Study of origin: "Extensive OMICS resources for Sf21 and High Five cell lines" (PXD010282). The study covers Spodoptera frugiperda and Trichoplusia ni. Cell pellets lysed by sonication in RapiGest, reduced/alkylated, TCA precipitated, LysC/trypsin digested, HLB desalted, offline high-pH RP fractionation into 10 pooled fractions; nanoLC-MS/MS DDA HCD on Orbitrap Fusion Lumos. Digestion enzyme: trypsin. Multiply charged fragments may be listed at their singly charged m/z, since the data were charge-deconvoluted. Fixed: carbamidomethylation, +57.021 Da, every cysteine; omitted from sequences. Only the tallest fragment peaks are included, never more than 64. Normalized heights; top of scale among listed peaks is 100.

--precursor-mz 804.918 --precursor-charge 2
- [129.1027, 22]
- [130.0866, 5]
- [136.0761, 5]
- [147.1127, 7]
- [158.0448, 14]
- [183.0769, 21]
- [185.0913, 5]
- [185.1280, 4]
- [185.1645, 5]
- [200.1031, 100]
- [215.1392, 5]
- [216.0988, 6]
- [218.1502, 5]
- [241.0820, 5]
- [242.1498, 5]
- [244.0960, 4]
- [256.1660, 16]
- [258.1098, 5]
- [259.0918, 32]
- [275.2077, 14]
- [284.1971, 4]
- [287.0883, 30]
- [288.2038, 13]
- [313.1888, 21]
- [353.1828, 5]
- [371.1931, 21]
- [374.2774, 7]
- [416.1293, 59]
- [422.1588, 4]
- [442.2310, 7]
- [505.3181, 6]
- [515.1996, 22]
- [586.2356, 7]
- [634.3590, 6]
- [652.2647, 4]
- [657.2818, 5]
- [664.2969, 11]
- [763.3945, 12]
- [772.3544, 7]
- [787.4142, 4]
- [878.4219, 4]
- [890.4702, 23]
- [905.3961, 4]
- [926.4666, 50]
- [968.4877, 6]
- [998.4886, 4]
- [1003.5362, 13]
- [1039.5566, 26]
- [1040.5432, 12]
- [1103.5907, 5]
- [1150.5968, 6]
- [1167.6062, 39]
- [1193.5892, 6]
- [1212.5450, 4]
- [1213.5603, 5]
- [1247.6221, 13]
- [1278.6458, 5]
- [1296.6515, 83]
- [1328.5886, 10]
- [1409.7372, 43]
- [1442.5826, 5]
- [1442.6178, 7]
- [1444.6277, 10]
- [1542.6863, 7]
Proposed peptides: {"AQIEQIYEEMVKK": "confident, 99%"}
PTMs: none
Formula: C71H117N17O23S
Intensity explained: 60%
Bond coverage: 11 of 12
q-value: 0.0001
Neutral mass: 1607.821 Da
Stretches of unproven order: A1-Q2
Peak annotations: 200.1031 -> b2 | 1296.6515 -> y10 | 926.4666 -> y7 | 1409.7372 -> y11 | 1167.6062 -> y9 | 259.0918 -> int EE | 1039.5566 -> y8 | 129.1027 -> y1-H2O | 313.1888 -> b3 | 371.1931 -> int QIE | 183.0769 -> b2-NH3 | 275.2077 -> y2 | 763.3945 -> y6 | 147.1127 -> y1 | 442.2310 -> b4 | 374.2774 -> y3 | 505.3181 -> y4 | 634.3590 -> y5 | 1278.6458 -> y10-H2O | 242.1498 -> int QI | 130.0866 -> y1-NH3 | 258.1098 -> int EQ | 241.0820 -> int EE-H2O | 136.0761 -> immonium Y | 353.1828 -> int QIE-H2O | 422.1588 -> int YEE